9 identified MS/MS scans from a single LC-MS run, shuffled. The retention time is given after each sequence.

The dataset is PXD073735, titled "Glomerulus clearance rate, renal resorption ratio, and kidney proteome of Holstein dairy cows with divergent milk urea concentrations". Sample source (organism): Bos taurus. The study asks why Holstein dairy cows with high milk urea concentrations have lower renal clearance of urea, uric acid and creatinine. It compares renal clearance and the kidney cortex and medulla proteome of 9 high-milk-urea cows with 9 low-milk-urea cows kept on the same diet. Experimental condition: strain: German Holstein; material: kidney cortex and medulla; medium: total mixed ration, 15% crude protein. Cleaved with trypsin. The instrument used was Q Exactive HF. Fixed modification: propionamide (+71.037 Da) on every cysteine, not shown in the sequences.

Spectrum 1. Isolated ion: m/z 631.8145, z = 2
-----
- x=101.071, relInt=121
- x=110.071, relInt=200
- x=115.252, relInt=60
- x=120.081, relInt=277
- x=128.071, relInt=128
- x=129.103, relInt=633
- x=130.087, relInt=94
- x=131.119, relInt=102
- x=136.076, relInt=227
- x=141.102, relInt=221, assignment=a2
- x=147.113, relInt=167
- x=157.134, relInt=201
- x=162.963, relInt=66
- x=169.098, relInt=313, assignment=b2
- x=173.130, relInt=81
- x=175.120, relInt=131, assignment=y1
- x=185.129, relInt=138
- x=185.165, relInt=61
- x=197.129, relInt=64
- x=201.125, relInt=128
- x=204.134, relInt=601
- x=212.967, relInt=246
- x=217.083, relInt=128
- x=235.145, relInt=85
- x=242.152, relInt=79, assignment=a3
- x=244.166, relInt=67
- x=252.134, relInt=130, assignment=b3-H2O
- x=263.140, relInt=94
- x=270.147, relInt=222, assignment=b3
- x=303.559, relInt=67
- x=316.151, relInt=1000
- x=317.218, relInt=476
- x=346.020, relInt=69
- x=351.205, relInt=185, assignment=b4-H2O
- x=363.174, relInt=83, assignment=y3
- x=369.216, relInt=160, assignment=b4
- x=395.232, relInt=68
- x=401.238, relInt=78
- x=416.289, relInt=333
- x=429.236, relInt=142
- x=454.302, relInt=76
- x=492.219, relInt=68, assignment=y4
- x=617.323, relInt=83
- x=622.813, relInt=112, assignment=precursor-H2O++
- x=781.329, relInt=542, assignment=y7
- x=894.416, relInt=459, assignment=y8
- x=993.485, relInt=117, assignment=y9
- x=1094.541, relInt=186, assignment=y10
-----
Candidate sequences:
- PATVLGTMEMGR	0.99
Eluted at 52.1 min

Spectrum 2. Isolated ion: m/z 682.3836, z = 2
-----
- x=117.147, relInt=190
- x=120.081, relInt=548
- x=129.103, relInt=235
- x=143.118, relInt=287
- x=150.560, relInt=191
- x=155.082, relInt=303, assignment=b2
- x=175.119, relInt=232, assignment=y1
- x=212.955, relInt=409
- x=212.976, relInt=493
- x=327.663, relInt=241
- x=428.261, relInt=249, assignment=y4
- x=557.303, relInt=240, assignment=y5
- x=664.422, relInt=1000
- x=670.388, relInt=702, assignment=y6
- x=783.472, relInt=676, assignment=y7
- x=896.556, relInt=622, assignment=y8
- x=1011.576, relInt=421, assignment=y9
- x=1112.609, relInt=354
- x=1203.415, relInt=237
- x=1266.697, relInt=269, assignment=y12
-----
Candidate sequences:
- PGPTDLLLEVGPR	0.99
Eluted at 74.9 min

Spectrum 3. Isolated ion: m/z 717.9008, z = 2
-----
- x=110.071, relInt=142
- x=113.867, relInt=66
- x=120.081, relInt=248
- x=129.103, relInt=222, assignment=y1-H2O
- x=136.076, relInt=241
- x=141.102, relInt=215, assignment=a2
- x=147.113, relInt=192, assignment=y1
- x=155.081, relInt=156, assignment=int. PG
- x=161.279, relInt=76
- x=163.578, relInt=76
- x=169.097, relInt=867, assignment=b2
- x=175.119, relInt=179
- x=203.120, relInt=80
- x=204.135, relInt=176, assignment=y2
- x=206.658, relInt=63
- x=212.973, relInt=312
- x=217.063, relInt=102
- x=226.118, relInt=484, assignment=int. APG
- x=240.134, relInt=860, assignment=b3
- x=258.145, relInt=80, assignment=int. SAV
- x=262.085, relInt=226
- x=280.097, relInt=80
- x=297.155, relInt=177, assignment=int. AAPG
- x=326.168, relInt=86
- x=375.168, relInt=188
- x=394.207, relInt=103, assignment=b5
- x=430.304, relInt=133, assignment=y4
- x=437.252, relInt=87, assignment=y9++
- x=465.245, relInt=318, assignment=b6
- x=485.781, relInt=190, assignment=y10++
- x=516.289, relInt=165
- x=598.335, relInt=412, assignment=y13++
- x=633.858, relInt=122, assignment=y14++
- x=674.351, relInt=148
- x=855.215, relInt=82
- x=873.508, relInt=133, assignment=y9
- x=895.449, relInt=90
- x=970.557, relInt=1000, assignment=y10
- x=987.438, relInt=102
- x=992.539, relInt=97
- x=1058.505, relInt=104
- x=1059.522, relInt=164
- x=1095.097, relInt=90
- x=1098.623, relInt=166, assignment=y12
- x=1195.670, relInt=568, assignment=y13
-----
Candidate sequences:
- PAAPGAPGSAVELLGK	0.99
Eluted at 51.9 min

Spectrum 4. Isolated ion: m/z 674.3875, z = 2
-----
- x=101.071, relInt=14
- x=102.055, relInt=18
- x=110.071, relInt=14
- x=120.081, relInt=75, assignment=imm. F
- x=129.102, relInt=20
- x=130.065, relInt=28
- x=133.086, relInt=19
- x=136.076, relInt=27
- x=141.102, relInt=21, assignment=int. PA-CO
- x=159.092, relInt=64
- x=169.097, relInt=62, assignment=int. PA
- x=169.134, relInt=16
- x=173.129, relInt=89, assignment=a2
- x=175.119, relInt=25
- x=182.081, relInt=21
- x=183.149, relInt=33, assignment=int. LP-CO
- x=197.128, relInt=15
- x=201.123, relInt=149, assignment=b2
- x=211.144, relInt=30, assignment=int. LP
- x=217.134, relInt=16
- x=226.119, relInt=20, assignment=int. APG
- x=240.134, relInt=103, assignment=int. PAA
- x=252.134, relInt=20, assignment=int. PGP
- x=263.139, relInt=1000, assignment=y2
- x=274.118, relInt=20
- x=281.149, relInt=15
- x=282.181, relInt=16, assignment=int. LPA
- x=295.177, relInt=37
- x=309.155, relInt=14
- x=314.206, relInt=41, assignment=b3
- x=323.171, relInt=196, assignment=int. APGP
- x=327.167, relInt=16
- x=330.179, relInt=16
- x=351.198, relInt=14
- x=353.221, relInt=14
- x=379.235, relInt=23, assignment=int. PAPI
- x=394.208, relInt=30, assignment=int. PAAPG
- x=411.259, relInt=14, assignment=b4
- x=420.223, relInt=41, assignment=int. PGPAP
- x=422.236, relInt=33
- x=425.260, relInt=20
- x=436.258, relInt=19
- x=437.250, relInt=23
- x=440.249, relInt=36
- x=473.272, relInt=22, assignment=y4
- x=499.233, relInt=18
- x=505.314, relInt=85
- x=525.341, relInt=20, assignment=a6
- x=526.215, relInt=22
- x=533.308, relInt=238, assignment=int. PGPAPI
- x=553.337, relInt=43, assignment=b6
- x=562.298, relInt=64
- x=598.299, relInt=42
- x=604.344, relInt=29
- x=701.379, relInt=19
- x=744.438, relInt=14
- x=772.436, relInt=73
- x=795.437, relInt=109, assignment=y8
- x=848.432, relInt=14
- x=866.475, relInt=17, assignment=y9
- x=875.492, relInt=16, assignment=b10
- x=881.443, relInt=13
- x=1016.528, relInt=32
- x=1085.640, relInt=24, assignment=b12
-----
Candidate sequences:
- SILPAAPGPAPIPF	0.99
Eluted at 81.6 min

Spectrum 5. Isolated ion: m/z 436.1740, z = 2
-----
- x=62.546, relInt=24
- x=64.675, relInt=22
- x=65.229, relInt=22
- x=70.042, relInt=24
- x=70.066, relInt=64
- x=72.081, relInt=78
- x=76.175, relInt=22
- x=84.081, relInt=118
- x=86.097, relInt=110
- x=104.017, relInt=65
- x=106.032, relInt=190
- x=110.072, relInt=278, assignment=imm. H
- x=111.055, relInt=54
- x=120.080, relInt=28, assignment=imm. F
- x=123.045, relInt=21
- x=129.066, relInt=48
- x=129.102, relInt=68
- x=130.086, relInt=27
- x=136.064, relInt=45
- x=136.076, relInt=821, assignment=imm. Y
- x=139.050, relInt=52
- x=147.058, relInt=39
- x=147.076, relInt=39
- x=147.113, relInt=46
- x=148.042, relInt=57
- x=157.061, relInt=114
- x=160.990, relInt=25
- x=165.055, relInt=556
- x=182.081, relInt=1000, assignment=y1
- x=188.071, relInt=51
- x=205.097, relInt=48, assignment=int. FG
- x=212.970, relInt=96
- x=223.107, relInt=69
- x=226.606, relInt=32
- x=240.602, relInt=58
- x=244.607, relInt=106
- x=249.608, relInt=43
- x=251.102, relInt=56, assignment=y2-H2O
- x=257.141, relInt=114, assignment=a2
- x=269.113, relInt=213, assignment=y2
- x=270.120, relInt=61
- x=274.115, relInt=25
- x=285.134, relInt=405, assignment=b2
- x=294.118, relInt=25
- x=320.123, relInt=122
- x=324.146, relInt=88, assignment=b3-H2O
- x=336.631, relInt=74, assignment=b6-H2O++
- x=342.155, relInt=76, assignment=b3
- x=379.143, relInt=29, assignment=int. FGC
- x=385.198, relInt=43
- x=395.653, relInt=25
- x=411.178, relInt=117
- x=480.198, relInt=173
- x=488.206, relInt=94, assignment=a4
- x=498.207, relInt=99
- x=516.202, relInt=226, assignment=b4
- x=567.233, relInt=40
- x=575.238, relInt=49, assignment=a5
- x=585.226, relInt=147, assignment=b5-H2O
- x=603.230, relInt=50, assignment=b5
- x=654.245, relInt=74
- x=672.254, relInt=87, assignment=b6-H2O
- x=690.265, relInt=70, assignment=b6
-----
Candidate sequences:
- HFGCSSY	0.95
Eluted at 24.0 min

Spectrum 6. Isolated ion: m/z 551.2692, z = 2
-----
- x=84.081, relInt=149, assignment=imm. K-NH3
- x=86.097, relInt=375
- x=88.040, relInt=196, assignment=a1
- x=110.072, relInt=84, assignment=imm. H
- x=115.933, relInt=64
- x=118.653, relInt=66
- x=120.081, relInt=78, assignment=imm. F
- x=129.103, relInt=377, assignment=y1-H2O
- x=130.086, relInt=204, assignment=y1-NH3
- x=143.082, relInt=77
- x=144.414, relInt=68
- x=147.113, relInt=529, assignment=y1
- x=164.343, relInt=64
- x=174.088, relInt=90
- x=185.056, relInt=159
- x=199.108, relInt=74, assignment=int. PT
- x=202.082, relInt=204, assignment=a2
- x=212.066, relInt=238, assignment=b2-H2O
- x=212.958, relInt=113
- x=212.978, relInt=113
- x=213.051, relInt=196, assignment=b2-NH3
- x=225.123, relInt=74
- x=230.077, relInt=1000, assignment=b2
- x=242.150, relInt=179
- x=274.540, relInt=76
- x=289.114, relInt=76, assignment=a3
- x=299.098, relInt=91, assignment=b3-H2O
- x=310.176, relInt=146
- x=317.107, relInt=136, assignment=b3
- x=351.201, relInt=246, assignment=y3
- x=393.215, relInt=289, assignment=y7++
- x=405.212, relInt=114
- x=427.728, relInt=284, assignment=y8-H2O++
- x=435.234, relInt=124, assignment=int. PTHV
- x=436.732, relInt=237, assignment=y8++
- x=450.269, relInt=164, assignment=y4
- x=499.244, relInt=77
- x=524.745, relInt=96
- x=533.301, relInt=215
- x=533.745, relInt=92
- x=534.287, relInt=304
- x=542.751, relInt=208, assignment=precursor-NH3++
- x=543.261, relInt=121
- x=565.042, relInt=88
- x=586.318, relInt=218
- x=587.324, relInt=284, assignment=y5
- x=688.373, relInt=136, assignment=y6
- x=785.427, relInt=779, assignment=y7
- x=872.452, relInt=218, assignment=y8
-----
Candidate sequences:
- DNSPTHVGFK	0.99
Eluted at 22.3 min

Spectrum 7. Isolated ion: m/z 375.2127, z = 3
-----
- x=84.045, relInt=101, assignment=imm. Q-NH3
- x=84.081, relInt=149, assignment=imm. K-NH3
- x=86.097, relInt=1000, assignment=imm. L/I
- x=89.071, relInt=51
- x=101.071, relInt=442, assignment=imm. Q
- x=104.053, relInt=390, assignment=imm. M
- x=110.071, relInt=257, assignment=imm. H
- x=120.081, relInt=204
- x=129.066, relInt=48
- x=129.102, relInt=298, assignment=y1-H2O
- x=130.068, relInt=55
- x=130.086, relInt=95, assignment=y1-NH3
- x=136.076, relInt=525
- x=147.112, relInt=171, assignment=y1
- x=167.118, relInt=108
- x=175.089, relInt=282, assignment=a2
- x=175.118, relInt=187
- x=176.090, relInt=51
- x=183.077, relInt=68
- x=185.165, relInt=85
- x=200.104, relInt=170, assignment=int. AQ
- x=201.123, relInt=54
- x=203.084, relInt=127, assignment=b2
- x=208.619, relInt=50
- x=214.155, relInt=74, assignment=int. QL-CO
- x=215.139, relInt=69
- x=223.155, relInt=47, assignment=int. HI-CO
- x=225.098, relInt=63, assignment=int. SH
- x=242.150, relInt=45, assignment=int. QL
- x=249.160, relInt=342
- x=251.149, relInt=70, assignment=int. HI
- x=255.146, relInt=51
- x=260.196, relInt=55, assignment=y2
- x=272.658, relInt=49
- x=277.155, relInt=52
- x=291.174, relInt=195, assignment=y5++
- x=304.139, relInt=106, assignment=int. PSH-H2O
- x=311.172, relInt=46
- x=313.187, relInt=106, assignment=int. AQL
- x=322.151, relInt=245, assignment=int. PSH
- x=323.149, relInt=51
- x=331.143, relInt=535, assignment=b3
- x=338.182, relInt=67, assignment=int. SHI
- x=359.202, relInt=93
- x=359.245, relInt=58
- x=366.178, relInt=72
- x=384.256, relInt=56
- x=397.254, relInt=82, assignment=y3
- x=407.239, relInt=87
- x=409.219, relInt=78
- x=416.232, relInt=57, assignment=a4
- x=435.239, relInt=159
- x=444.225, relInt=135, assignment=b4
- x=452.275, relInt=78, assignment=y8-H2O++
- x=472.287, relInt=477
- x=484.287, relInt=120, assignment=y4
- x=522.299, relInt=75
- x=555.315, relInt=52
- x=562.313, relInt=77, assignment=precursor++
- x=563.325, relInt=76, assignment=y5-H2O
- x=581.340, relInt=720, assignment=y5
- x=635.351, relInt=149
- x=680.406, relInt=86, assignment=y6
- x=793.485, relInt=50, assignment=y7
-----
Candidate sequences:
- MAQLVPSHIK	0.99
Eluted at 31.2 min

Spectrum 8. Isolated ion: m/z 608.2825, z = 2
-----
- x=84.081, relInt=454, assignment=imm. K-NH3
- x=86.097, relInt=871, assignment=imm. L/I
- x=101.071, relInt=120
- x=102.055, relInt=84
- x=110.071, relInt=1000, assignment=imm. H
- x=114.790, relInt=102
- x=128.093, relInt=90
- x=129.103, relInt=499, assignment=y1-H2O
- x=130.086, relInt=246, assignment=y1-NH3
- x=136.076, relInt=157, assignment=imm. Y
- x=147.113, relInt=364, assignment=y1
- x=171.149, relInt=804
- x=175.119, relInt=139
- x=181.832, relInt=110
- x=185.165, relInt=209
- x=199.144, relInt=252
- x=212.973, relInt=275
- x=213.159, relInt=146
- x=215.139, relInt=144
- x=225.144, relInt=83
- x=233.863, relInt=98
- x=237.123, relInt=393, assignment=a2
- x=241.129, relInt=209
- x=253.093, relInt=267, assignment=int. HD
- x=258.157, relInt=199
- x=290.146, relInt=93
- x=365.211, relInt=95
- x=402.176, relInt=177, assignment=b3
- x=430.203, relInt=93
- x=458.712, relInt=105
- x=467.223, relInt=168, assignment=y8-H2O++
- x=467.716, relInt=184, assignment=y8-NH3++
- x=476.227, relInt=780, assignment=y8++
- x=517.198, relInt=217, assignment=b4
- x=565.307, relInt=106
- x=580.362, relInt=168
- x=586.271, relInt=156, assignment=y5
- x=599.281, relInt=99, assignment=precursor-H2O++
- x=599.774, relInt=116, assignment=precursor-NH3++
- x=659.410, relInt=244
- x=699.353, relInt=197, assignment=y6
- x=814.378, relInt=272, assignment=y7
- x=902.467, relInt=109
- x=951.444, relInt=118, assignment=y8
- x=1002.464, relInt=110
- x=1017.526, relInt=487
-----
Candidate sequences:
- TYHDIGMNHK	0.99
Eluted at 36.3 min

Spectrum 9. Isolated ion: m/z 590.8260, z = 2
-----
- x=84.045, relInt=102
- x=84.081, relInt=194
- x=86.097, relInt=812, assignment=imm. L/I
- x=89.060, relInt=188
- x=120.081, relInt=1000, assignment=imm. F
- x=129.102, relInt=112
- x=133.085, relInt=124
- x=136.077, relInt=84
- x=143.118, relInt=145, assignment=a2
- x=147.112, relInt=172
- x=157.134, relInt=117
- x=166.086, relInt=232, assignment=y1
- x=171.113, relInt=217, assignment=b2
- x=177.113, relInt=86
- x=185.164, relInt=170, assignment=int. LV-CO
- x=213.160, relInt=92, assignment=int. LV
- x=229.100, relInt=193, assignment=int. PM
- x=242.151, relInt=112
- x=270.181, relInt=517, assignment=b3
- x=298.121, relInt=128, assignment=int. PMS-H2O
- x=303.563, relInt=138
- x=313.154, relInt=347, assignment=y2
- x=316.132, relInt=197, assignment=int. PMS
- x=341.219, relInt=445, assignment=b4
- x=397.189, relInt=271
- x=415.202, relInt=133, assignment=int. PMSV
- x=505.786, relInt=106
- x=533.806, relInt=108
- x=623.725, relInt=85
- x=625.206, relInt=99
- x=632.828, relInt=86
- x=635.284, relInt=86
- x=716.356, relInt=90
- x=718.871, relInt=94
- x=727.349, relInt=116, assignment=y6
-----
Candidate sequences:
- GLVAIPMSVFF	0.99
Eluted at 86.0 min